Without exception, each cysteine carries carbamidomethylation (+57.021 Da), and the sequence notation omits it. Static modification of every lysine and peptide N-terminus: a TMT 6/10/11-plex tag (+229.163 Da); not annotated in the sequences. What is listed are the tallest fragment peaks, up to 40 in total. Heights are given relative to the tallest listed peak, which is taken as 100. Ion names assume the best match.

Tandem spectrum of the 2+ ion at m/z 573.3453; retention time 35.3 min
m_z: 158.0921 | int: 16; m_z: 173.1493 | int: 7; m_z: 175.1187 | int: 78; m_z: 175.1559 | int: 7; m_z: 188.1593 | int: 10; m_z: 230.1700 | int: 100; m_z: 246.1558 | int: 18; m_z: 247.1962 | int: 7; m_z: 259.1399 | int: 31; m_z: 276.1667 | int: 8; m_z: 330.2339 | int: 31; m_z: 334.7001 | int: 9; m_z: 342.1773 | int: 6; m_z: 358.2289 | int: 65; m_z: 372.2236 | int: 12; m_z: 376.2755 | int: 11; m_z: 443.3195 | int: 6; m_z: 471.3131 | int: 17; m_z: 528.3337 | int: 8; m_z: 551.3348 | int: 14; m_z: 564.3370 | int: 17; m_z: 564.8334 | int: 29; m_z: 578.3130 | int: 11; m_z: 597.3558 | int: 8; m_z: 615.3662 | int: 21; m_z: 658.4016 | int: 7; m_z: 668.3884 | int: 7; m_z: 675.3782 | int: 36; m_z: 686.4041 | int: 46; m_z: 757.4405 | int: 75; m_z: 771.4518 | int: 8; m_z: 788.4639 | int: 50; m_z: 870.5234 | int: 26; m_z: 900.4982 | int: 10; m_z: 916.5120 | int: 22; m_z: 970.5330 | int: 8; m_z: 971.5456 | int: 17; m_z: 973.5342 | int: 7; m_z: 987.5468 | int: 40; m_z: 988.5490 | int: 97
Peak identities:
175.1187 y1+
276.1667 y2+
675.3782 y7+
788.4639 y8+
358.2289 b1+
471.3131 b2+
528.3337 b3+
615.3662 b4+
686.4041 b5+
757.4405 b6+
870.5234 b7+
158.0921 y1-NH3+
259.1399 y2-NH3+
372.2236 y3-NH3+
597.3558 b4-H2O+
668.3884 b5-H2O+
330.2339 a1+
443.3195 a2+
564.3370 precursor-H2O++
564.8334 precursor-NH3++
230.1700 cleaved tag
Sequence: QLGSAALTR
Posterior probability: 99%
Mods: only the fixed ones | Molecular formula: C46[13C]4H89N14[15N]O15 | Bonds covered: 8 of 8 | Species: Mus musculus | Stretches of unproven order: none

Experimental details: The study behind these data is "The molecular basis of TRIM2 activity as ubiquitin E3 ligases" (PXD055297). Species listed for the study: Homo sapiens and Mus musculus. Recorded for this sample: method: TMT isobaric labelling, high pH reversed-phase fractionation, nanoLC-MS/MS DDA; fraction: fraction 10. Proteins were cut into peptides with trypsin. The data were collected using HCD fragmentation.